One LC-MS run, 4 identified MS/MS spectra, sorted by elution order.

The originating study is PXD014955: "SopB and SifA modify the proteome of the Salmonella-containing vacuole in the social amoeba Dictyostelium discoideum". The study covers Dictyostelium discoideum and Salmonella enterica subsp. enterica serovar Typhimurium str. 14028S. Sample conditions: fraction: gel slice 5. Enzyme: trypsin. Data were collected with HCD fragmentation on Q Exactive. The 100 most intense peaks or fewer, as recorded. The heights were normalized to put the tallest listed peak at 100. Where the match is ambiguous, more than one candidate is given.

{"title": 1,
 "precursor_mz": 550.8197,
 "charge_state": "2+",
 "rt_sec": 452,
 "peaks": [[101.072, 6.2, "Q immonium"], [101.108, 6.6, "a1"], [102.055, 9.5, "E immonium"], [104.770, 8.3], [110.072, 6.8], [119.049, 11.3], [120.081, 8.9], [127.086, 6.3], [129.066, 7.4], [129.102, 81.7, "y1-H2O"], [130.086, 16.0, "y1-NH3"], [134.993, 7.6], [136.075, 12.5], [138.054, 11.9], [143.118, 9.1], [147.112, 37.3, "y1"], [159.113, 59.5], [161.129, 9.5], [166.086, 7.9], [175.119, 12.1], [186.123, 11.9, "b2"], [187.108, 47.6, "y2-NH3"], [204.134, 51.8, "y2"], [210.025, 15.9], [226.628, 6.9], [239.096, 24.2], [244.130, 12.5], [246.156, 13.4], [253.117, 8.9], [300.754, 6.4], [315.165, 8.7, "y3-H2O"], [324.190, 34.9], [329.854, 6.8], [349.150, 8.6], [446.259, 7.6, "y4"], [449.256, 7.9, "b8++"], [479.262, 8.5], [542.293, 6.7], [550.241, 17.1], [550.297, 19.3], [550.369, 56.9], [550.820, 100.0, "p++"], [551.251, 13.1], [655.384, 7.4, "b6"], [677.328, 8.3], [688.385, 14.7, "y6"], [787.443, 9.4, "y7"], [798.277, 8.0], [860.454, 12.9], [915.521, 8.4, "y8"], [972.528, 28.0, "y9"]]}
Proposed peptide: KGQVLEIQ[Deamidated]GK [confident, 98%]
PTMs: deamidation on Q8 | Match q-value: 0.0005 | Protein match: V-type proton ATPase subunit B (vatB, Q76NU1)

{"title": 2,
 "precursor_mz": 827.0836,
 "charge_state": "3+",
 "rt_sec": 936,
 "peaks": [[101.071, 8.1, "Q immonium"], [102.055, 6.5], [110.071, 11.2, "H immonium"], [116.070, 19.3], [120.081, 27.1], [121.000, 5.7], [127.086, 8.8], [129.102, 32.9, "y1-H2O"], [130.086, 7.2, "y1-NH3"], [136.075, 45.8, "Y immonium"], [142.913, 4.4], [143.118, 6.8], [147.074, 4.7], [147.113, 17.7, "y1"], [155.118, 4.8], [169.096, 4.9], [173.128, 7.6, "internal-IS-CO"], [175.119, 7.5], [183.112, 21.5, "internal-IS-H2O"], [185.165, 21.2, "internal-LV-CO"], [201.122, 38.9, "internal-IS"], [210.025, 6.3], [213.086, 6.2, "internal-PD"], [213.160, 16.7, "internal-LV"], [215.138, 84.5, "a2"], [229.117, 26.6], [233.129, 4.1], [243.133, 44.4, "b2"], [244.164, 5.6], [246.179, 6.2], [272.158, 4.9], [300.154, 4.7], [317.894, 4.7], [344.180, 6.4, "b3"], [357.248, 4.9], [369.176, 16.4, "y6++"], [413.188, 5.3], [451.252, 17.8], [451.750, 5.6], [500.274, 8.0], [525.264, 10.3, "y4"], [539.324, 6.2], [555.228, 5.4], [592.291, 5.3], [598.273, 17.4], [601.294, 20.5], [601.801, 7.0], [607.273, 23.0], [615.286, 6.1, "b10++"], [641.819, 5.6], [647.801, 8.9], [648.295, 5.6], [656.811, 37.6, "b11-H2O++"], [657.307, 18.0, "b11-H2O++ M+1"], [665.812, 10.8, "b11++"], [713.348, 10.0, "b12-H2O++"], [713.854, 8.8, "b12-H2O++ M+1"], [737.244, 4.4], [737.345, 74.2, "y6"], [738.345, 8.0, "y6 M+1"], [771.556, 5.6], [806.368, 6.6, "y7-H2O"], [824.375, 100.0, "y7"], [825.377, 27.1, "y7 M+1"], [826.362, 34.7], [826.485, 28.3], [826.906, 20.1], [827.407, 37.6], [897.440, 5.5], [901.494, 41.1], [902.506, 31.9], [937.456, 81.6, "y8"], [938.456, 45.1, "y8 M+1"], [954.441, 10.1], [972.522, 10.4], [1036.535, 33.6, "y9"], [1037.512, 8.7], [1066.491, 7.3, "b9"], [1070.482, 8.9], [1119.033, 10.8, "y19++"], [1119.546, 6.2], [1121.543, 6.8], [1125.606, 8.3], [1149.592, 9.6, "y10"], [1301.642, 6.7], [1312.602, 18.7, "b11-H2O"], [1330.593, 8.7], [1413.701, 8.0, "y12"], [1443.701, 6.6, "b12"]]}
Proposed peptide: VE[Methyl]TDQLTHQYTLVISPDNTYK [fairly confident, 85%]
PTMs: methylation on E2 | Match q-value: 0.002 | Protein match: Calreticulin (crtA, Q23858)

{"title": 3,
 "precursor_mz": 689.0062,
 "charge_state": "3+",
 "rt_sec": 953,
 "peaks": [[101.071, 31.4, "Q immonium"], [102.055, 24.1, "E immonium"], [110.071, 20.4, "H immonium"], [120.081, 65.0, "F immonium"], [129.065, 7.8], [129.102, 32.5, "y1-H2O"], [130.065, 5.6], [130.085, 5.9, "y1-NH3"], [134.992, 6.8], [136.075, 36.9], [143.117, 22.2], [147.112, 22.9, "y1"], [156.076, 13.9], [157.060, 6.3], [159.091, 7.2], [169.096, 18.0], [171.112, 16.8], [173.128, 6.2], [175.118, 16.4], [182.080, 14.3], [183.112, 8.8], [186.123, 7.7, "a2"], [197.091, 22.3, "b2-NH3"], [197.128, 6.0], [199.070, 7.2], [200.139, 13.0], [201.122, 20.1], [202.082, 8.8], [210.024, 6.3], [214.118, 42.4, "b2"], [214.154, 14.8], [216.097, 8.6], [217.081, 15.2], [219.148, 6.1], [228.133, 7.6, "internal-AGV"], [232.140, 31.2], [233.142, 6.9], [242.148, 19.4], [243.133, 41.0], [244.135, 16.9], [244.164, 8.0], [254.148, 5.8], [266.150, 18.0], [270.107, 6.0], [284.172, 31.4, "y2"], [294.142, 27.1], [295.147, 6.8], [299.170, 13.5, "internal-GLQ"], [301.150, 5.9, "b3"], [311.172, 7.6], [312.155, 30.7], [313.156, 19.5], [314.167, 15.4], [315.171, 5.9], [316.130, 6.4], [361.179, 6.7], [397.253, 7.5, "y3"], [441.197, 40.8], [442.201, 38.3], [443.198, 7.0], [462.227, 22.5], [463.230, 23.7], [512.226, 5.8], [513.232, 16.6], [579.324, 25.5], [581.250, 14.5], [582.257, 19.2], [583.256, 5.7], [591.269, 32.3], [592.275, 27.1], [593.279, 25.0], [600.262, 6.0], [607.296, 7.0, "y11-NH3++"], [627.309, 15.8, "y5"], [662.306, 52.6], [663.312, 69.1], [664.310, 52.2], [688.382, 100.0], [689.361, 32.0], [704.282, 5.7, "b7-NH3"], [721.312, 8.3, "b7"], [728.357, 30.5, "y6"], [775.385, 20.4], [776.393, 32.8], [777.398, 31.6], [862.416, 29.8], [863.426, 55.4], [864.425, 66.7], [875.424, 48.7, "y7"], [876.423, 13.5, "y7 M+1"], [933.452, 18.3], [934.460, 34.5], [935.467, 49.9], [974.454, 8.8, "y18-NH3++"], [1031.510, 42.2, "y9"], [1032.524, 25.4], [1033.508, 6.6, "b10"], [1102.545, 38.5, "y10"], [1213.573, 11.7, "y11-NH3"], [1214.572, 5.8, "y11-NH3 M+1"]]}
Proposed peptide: VNSSEFGLQAGVFTDDIHK via the M+1 peak [confident, 99%]
PTMs: none | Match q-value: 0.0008 | Protein match: NADP-dependent glyceraldehyde-3-phosphate dehydrogenase (DDB_G0270028, Q55CJ9)

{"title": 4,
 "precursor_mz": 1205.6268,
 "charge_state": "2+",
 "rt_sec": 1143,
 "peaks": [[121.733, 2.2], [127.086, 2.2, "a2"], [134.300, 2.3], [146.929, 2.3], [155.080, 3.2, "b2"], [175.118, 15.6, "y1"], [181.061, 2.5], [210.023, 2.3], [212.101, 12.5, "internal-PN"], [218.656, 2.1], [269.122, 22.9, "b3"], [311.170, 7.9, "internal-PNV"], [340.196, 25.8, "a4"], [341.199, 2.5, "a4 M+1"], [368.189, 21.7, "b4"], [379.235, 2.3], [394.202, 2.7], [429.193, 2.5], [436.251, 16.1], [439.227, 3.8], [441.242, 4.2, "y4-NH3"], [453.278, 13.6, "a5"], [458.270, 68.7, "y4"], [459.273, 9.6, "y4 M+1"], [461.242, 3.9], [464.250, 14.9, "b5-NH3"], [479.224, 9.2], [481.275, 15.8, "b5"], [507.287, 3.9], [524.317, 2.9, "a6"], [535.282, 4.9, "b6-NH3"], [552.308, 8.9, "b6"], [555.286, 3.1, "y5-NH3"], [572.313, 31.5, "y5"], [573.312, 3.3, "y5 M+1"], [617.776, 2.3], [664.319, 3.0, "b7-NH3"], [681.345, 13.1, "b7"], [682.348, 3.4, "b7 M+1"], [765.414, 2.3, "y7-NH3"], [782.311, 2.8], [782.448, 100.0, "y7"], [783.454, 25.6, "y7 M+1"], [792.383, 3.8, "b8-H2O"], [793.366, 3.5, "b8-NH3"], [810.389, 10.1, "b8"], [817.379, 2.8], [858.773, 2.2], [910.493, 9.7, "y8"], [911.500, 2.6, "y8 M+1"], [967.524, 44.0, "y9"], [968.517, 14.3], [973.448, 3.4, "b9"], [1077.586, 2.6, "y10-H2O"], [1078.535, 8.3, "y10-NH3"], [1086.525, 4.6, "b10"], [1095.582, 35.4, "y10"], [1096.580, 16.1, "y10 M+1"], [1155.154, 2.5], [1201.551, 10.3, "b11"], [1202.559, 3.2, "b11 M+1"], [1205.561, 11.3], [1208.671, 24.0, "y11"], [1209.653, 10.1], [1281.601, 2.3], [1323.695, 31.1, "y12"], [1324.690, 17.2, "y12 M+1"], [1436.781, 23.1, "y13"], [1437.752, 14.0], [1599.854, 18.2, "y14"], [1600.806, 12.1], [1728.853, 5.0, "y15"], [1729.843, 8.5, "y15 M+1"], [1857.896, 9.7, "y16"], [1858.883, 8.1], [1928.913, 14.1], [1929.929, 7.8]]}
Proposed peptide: GPNVLAEEYLDIQGQPINPSVR via the M+1 peak [confident, 99%]
PTMs: none | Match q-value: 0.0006 | Protein match: V-type proton ATPase subunit B (vatB, Q76NU1)